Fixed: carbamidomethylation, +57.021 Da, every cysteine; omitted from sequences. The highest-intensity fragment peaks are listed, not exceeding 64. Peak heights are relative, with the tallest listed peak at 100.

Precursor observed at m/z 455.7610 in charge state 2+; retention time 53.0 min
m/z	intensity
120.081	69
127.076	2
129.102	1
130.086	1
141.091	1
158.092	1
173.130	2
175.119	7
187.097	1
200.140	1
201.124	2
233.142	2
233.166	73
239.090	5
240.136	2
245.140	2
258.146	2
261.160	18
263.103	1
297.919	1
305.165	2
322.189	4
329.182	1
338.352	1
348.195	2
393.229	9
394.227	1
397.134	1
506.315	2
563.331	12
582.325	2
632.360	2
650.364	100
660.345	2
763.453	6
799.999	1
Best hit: FLSGLAFR
Estimated probability: 99%
Monoisotopic mass: 909.5072 Da | Precursor mass error: +0.2 ppm | Intensity explained: 92% | Bonds covered: 7 of 7 | From protein: Tryptophan 5-hydroxylase 1 (TPH1, P17752) | Location: 241-248 | Protein's organism: Homo sapiens
Identified fragments:
650.364 → y6
233.166 → a2
120.081 → imm F
261.160 → b2
563.331 → y5
393.229 → y3
175.119 → y1
763.453 → y7
322.189 → y2
173.130 → int. LS-CO
632.360 → y6-H2O
506.315 → y4
201.124 → int. LS
258.146 → int. LSG
348.195 → b3
305.165 → y2-NH3
240.136 → int. LSG-H2O
158.092 → y1-NH3
329.182 → int. SGLA

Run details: Sampled organism(s): Homo sapiens. Method used for fragmentation: HCD.